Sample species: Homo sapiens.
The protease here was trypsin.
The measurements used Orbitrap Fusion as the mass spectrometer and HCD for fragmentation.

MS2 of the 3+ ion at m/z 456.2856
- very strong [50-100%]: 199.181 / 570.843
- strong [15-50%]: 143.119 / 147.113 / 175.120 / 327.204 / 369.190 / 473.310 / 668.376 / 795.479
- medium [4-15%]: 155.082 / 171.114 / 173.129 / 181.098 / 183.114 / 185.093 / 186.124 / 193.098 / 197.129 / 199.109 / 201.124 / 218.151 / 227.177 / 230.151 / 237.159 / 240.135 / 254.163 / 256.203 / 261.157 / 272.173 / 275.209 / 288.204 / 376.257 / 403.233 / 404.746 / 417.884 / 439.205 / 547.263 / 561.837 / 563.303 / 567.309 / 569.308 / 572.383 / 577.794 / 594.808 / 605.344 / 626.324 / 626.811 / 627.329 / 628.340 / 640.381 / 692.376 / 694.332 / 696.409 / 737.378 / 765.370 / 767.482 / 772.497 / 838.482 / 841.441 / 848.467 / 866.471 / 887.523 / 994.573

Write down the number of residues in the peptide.
12 residues.

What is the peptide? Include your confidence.
LIPRN(+0.98)TVVPTKK - 99%

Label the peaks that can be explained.
y1 at 147.113 | PT-CO internal at 171.114 | TV-CO internal at 173.129 | PT-H2O internal at 181.098 | TV-H2O internal at 183.114 | VP internal at 197.129 | PT internal at 199.109 | a2 at 199.181 | TV internal at 201.124 | b2 at 227.177 | TK internal at 230.151 | y4++ at 237.159 | PR internal at 254.163 | y2 at 275.209 | PTK internal at 327.204 | PRN(+0.98) internal at 369.190 | y3 at 376.257 | y4 at 473.310 | y10-H2O++ at 561.837 | PRN(+0.98)TV internal at 569.308 | y10++ at 570.843 | y5 at 572.383 | PRN(+0.98)TVV internal at 668.376 | b6 at 696.409 | a7 at 767.482 | y7 at 772.497 | b7 at 795.479 | y8 at 887.523

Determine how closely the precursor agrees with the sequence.
theoretical_mz=456.2854; error=+0.4 ppm.